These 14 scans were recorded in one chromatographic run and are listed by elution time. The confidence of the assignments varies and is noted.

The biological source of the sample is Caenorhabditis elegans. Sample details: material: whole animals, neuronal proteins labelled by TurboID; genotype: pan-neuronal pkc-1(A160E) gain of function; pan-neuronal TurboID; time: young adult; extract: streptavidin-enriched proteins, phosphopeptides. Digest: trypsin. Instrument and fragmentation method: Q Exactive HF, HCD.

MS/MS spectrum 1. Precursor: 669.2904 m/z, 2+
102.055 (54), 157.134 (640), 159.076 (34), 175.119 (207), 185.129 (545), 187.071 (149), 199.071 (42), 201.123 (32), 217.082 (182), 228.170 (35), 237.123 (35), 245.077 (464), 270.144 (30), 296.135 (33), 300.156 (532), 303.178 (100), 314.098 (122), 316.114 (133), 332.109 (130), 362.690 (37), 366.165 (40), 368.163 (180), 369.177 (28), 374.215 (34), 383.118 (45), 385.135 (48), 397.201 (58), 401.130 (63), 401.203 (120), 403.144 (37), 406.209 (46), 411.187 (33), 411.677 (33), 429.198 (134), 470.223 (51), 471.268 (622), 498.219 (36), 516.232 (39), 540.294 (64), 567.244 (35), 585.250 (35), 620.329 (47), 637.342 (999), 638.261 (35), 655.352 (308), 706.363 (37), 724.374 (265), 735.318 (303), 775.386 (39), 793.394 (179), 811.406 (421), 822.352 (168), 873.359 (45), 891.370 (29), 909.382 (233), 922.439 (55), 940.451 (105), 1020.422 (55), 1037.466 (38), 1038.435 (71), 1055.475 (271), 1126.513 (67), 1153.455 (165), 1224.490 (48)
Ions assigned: 175.119 -> y1 +R, 303.178 -> y2 +Q, 374.215 -> y3 +A, 471.268 -> y4 +P, 638.261 -> y5 +S[Phospho], 735.318 -> y6 +P, 368.163 -> y6^2, 822.352 -> y7 +S, 411.677 -> y7^2, 909.382 -> y8 +S, 1038.435 -> y9 +E, 1153.455 -> y10 +D, 1224.490 -> y11 +A, 185.129 -> b2 +LA, 300.156 -> b3 +D, 429.198 -> b4 +E, 516.232 -> b5 +S, 540.294 -> y5-H3PO4, 637.342 -> y6-H3PO4, 724.374 -> y7-H3PO4, 362.690 -> y7-H3PO4^2, 811.406 -> y8-H3PO4, 891.370 -> y8-H2O, 406.209 -> y8-H3PO4^2, 940.451 -> y9-H3PO4, 1020.422 -> y9-H2O, 1055.475 -> y10-H3PO4, 1126.513 -> y11-H3PO4, 411.187 -> b4-H2O, 498.219 -> b5-H2O, 585.250 -> b6-H2O, 157.134 -> a2, 401.203 -> a4, 159.076 -> int. AD-CO, 187.071 -> int. AD, 199.071 -> int. ES-H2O, 217.082 -> int. ES, 245.077 -> int. DE, 314.098 -> int. DES-H2O, 316.114 -> int. ADE, 332.109 -> int. DES, 403.144 -> int. ADES, 102.055 -> imm E
Possible sequences:
1. LADESSPS[Phospho]PAQR 0.99

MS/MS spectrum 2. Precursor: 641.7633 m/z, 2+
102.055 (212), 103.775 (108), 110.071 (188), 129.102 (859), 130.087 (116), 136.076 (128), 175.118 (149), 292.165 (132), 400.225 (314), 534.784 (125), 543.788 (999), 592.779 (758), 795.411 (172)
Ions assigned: 175.118 -> y1 +R, 400.225 -> y3 +PQ, 292.165 -> b2 +KY, 592.779 -> parent-H3PO4^2, 136.076 -> imm Y
Possible sequences:
1. KYS[Phospho]GTVS[Phospho]PQR 0.65
2. KYSGT[Phospho]VS[Phospho]PQR 0.15
3. KYS[Phospho]GT[Phospho]VSPQR 0.05
4. none of these 0.15
These differ only in where the modification sits.

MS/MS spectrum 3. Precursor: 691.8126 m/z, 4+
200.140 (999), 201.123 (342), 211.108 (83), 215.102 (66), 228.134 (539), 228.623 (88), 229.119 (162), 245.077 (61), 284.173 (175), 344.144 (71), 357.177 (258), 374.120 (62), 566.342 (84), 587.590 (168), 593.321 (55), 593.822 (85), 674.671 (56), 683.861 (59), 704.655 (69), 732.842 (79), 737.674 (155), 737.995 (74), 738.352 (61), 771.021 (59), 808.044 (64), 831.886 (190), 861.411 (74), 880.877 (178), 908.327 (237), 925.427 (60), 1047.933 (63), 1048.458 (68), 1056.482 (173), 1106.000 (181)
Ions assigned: 284.173 -> y2 +HK, 732.842 -> y13^2, 228.134 -> b2 +NL, 357.177 -> b3 +E, 1056.482 -> b9, 683.861 -> y13-H3PO4^2, 1106.000 -> y20-H3PO4^2, 211.108 -> b2-NH3, 200.140 -> a2, 201.123 -> int. EV-CO, 215.102 -> int. VD, 229.119 -> int. EV, 245.077 -> int. DE, 344.144 -> int. VDE, 374.120 -> int. DEE
Possible sequences:
1. NLEVVDEEQEDGKSENGS[Phospho]AKIEHK 0.50
2. NLEVVDEEQEDGKS[Phospho]ENGSAKIEHK 0.40
These differ only in where the modification sits.

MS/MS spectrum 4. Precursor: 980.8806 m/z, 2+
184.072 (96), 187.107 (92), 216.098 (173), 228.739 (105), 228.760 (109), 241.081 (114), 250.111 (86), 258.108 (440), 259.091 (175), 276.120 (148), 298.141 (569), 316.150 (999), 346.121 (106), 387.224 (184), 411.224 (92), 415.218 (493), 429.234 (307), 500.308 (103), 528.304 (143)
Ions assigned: 276.120 -> y2 +QE, 187.107 -> b2 +VS, 316.150 -> b3 +E, 415.218 -> b4 +V, 528.304 -> b5 +I, 258.108 -> y2-H2O, 259.091 -> y2-NH3, 346.121 -> y3-NH3, 298.141 -> b3-H2O, 387.224 -> a4, 500.308 -> a5, 216.098 -> int. SQ, 429.234 -> int. SEVI
Possible sequences:
1. VSEVIQTEEDS[Phospho]ADDSQE 0.50
2. VSEVIQT[Phospho]EEDSADDSQE 0.25
3. VSEVIQTEEDSADDS[Phospho]QE 0.10
These differ only in where the modification sits.

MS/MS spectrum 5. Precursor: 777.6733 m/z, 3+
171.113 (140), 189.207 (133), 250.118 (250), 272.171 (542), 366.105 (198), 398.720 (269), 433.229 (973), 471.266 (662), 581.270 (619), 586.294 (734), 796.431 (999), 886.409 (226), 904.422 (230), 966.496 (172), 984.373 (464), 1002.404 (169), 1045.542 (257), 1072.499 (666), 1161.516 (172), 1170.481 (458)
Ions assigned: 272.171 -> y2 +PR, 471.266 -> y4 +AQ, 586.294 -> y5 +D, 796.431 -> y7 +PI, 398.720 -> y7^2, 581.270 -> y10^2 +PTS[Phospho], 1170.481 -> b11, 433.229 -> y8-H3PO4^2, 966.496 -> y9-H3PO4, 904.422 -> b9-H3PO4, 984.373 -> b9-H2O, 1072.499 -> b11-H3PO4, 366.105 -> int. PTS[Phospho]
Possible sequences:
1. KFSTNEGAS[Phospho]PAPTS[Phospho]PIDAQPR 0.35
2. KFS[Phospho]TNEGASPAPTS[Phospho]PIDAQPR 0.30
3. KFST[Phospho]NEGASPAPTS[Phospho]PIDAQPR 0.20
4. none of these 0.15
These differ only in where the modification sits.

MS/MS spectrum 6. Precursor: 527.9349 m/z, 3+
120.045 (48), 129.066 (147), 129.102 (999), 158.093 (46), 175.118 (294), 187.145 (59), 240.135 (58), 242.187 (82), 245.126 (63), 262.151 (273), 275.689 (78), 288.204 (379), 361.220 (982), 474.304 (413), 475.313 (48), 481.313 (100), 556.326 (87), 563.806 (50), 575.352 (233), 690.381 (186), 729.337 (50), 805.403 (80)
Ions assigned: 175.118 -> y1 +R, 262.151 -> y2 +S, 361.220 -> y3 +V, 474.304 -> y4 +I, 575.352 -> y5 +T, 690.381 -> y6 +D, 805.403 -> y7 +D, 242.187 -> b2 +LK, 158.093 -> y1-NH3, 245.126 -> y2-NH3, 481.313 -> b5-H3PO4
Possible sequences:
1. LKVGT[Phospho]PTDDTIVSR 0.90
2. LKVGTPT[Phospho]DDTIVSR 0.05
These differ only in where the modification sits.

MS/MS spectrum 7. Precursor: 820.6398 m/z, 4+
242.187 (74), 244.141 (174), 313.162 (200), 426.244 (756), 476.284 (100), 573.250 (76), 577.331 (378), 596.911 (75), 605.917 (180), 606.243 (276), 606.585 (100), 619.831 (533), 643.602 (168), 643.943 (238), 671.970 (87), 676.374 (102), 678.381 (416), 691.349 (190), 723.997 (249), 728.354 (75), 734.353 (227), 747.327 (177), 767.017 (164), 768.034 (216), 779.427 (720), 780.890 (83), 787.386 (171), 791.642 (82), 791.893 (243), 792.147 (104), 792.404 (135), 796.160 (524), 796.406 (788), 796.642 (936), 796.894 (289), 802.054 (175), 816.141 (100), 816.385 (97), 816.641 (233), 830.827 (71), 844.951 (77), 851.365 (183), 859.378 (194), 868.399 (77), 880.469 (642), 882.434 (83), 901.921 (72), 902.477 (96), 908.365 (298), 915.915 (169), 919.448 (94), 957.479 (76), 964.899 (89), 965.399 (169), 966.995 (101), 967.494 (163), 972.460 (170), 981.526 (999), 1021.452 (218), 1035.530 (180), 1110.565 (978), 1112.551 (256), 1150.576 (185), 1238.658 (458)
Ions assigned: 476.284 -> y4, 577.331 -> y5 +T, 678.381 -> y6 +T, 779.427 -> y7 +T, 880.469 -> y8 +T, 981.526 -> y9 +T, 1110.565 -> y10 +E, 1238.658 -> y11 +K, 619.831 -> y11^2, 676.374 -> y12^2 +I, 844.951 -> y15^2 +SHL, 902.477 -> y16^2 +D, 966.995 -> y17^2 +E, 1035.530 -> y18^2 +H, 1150.576 -> y20^2 +TE, 919.448 -> y24^3, 244.141 -> b2 +RS, 851.365 -> b7, 908.365 -> b15^2, 605.917 -> b15^3, 964.899 -> b16^2 +L, 643.602 -> b16^3, 1021.452 -> b17^2 +I, 723.997 -> b18^3 +K, 767.017 -> b19^3 +E, 313.162 -> b3-H3PO4, 426.244 -> b4-H3PO4, 882.434 -> b8-H3PO4, 747.327 -> b13-H3PO4^2, 830.827 -> b14-H2O^2, 859.378 -> b15-H3PO4^2, 915.915 -> b16-H3PO4^2, 972.460 -> b17-H3PO4^2, 796.160 -> parent-H3PO4^4, 816.141 -> parent-H2O^4, 816.385 -> parent-NH3^4, 242.187 -> int. IK, 796.406 -> parent-H3PO4^4 M+1, 816.641 -> parent-NH3^4 M+1, 965.399 -> b16^2 M+1, 967.494 -> y17^2 M+1
Possible sequences:
1. RSS[Phospho]IPTEETEHEDSHLIKETTTTTTVTR 0.80
2. RS[Phospho]SIPTEETEHEDSHLIKETTTTTTVTR 0.20
These differ only in where the modification sits.

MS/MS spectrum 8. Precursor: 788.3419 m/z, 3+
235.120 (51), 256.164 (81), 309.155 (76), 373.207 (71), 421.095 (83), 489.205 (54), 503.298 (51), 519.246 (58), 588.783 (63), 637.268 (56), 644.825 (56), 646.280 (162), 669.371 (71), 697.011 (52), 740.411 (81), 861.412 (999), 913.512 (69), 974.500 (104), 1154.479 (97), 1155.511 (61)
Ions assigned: 373.207 -> y3 +PEK, 861.412 -> y7, 974.500 -> y8 +I, 235.120 -> y4-H2O^2, 1154.479 -> b11-H3PO4, 646.280 -> b12-H3PO4^2
Possible sequences:
1. GVST[Phospho]PHT[Phospho]PSEVHIPYNNPEK 0.25
2. GVS[Phospho]TPHT[Phospho]PSEVHIPYNNPEK 0.10
3. GVSTPHT[Phospho]PS[Phospho]EVHIPYNNPEK 0.10
4. GVST[Phospho]PHTPS[Phospho]EVHIPYNNPEK 0.10
5. none of these 0.45
These differ only in where the modification sits.

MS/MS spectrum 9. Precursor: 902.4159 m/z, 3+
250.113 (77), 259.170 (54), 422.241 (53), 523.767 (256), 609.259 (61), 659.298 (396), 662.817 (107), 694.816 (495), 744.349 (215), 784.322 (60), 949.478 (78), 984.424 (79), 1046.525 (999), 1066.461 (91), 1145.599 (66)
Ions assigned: 1046.525 -> b9, 523.767 -> b9^2
Possible sequences:
1. VLAPRT[Phospho]NLTYVFAWDKM[Oxidation]NAY[Phospho]R 0.15
2. VLAPRT[Phospho]NLT[Phospho]YVFAWDKM[Oxidation]NAYR 0.10
3. VLAPRT[Phospho]NLTY[Phospho]VFAWDKM[Oxidation]NAYR 0.10
4. VLAPRTNLT[Phospho]Y[Phospho]VFAWDKM[Oxidation]NAYR 0.10
5. none of these 0.55
These differ only in where the modification sits.

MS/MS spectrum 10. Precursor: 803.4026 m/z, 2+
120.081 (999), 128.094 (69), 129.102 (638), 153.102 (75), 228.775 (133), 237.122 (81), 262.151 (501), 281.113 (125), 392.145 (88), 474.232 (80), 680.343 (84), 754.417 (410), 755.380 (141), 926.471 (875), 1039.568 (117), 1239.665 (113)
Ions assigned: 262.151 -> y2 +SR, 474.232 -> y4 +PD, 926.471 -> y8, 1039.568 -> y9 +L, 1239.665 -> y11 +SL, 680.343 -> b6, 754.417 -> parent-H3PO4^2
Possible sequences:
1. KAS[Phospho]SLLPNIQPDSR 0.65
2. KASS[Phospho]LLPNIQPDSR 0.25
These differ only in where the modification sits.

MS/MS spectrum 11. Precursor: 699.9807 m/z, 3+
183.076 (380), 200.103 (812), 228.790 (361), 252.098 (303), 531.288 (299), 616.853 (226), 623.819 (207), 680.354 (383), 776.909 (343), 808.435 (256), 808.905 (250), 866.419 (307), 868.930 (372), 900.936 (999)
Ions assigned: 531.288 -> y4, 623.819 -> y10^2, 680.354 -> y11^2 +L, 808.905 -> y13^2 +EQ, 866.419 -> y14^2 +D, 200.103 -> b2 +AQ, 776.909 -> y13-CH4SO^2, 900.936 -> y15-H3PO4^2, 183.076 -> b2-NH3
Possible sequences:
1. AQS[Phospho]DEQLRSPLM[Oxidation]DELNR 0.90

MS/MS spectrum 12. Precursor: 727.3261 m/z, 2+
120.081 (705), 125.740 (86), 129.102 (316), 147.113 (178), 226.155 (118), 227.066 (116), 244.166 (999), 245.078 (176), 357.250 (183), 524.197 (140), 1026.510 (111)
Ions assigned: 147.113 -> y1 +K, 244.166 -> y2 +P, 357.250 -> y3 +L, 245.078 -> b2 +ED, 129.102 -> y1-H2O, 226.155 -> y2-H2O, 227.066 -> b2-H2O
Possible sequences:
1. EDLS[Phospho]DSELQLPK 0.50
2. EDLSDS[Phospho]ELQLPK 0.40
These differ only in where the modification sits.

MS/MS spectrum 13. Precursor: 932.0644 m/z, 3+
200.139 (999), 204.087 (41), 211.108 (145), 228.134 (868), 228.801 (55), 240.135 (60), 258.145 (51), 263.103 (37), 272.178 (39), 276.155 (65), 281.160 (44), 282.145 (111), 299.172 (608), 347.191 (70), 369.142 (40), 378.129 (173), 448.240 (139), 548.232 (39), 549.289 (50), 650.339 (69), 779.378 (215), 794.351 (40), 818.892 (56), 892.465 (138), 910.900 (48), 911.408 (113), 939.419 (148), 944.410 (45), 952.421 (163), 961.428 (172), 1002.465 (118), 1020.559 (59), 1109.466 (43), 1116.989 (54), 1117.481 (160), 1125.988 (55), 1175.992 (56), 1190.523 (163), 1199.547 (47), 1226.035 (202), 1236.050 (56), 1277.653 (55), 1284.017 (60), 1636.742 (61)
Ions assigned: 276.155 -> y2 +EK, 347.191 -> y3 +A, 448.240 -> y4 +T, 549.289 -> y5 +T, 650.339 -> y6 +T, 779.378 -> y7 +E, 892.465 -> y8 +I, 1020.559 -> y9 +K, 1277.653 -> y11 +EQ, 1636.742 -> y14 +EDD, 818.892 -> y14^2, 1117.481 -> y19^2, 1284.017 -> y22^2 +AFD, 228.134 -> b2 +NL, 299.172 -> b3 +A, 258.145 -> y2-H2O, 910.900 -> y16-H3PO4^2, 961.428 -> y17-H3PO4^2, 1125.988 -> y20-H3PO4^2, 1199.547 -> y21-H3PO4^2, 211.108 -> b2-NH3, 281.160 -> b3-H2O, 282.145 -> b3-NH3, 200.139 -> a2, 263.103 -> int. FD, 378.129 -> int. FDD
Possible sequences:
1. NLAFDDVTS[Phospho]DEDDEQKIETTTAEK 0.85
2. NLAFDDVT[Phospho]SDEDDEQKIETTTAEK 0.10
These differ only in where the modification sits.

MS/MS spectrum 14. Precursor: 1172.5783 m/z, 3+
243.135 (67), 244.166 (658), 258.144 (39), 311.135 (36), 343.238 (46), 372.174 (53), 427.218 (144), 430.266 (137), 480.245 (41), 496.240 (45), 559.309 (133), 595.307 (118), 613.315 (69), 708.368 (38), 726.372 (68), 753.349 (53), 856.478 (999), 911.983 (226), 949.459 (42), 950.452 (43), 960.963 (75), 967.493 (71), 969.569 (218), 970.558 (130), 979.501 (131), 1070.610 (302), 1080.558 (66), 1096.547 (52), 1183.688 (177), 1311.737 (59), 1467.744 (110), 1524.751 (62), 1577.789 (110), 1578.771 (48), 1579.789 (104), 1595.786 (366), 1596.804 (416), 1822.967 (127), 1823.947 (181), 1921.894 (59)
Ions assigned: 244.166 -> y2 +PK, 343.238 -> y3 +V, 430.266 -> y4 +S, 559.309 -> y5 +E, 856.478 -> y8 +PTV, 969.569 -> y9 +L, 1070.610 -> y10 +T, 1183.688 -> y11 +L, 1311.737 -> y12 +Q, 960.963 -> y18^2, 243.135 -> b2 +IE, 372.174 -> b3 +E, 726.372 -> b6 +KPE, 979.501 -> b9 +GPV, 1080.558 -> b10 +T, 1467.744 -> b14, 1524.751 -> b15 +G, 1595.786 -> b16 +A, 1822.967 -> y18-H3PO4, 911.983 -> y18-H3PO4^2, 708.368 -> b6-H2O, 1577.789 -> b16-H2O, 1578.771 -> b16-NH3, 258.144 -> int. EK, 427.218 -> int. PTVE, 480.245 -> int. PEGPV
Possible sequences:
1. IEEKPEGPVTSQTAGAPSGS[Phospho]SNQLTLPTVESVPK 0.45
2. IEEKPEGPVTSQTAGAPSGSS[Phospho]NQLTLPTVESVPK 0.40
3. IEEKPEGPVTSQTAGAPS[Phospho]GSSNQLTLPTVESVPK 0.15
These differ only in where the modification sits.